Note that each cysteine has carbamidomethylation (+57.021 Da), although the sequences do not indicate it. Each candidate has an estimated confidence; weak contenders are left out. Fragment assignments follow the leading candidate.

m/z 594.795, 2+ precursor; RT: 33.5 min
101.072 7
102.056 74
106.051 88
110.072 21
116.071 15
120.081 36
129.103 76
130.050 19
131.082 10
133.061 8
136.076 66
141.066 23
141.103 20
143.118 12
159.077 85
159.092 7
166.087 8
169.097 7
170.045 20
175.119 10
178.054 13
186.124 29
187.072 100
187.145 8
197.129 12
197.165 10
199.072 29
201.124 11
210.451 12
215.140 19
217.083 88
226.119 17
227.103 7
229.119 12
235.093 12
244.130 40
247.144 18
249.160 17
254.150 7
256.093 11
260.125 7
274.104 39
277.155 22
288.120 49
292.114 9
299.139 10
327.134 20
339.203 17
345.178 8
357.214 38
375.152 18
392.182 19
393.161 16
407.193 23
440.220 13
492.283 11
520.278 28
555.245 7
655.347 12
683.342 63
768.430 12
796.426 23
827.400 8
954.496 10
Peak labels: y1 +S at 106.05, y2 +E at 235.09, y3 +G at 292.11, y4 +T at 393.16, b2 +KD at 244.13, b3 +I at 357.21, b4 +Y at 520.28, b5 +Y at 683.34, b6 +I at 796.43, b8 +TG at 954.50, y2-18 at 217.08, y3-18 at 274.10, y4-18 at 375.15, b2-18 at 226.12, b2-17 at 227.10, b3-18 at 339.20, a4 at 492.28, a5 at 655.35, a6 at 768.43, TGE internal at 288.12, DIY internal at 392.18, IYY internal at 440.22, DIYY internal at 555.25, imm(E) at 102.06, imm(Y) at 136.08
Sequence: KDIYYITGES
Confidence: almost certain, 99%
Competing matches: none close
PTMs: none; Matched intensity: 50%; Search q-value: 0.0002; Observed mass: 1187.575 Da

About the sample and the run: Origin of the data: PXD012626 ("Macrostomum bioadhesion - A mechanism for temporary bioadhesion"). Sample origin: Macrostomum lignano. Sample details: strain: DV1; material: tail tissue; extract: deglycosylated. The sample was digested using Lys-N. Spectra were recorded on Q Exactive using HCD fragmentation.